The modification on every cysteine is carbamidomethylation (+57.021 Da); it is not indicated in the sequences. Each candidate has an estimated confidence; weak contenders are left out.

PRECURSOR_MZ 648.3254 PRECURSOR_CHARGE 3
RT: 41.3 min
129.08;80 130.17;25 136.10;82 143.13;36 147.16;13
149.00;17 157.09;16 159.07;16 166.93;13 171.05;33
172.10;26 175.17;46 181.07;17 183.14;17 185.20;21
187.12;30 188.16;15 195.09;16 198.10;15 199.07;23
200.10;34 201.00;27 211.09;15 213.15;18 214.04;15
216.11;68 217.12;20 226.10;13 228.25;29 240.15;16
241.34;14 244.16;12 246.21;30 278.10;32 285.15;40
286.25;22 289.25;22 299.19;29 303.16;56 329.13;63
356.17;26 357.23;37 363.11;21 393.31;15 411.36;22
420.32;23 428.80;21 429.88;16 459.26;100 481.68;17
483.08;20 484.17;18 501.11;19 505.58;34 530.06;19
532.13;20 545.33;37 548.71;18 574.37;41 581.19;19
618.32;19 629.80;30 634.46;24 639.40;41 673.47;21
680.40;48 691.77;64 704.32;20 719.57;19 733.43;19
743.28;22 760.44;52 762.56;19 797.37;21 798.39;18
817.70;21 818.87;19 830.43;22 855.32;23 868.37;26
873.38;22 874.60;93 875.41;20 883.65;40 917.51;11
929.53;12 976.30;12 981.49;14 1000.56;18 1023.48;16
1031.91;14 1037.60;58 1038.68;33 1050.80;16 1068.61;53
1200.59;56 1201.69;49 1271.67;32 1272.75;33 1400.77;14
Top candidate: TNSAVAQAYYNSVDGVRK - fairly high
Modifications: none | Formula: C83H131N25O29 | Mass error: -0.0 ppm | Matched intensity: 34% | Cleavages seen: 10 of 17 | Source protein: tryptophan synthase (MSMEI_3224, I7G1M3) | Neutral mass: 1941.954 Da
What each peak is: y1 at 147.16, y4 at 459.26, y5 at 574.37, y6 at 673.47, y7 at 760.44, y8 at 874.60, y9 at 1037.60, y10 at 1200.59, y11 at 1271.67, b2 at 216.11, y1-H2O at 129.08, b2-H2O at 198.10, b2-NH3 at 199.07, b4-H2O at 356.17, b15-H2O 2+ at 762.56, b3-H2O or y2-H2O at 285.15, b3 or y2 at 303.16, imm(Y) at 136.10, y8 isotope at 875.41, y9 isotope at 1038.68, y10 isotope at 1201.69

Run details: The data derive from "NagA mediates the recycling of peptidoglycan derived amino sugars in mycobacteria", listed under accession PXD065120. Species of origin: Mycolicibacterium smegmatis. Sample conditions: material: whole cells; medium: Middlebrook 7H9; time: mid-exponential phase (OD600 0.8); genotype: wild type. The protein sample was treated with trypsin for digestion. Instrument for these spectra: Orbitrap Fusion. The fragment scans are low resolution (about ±0.5 m/z).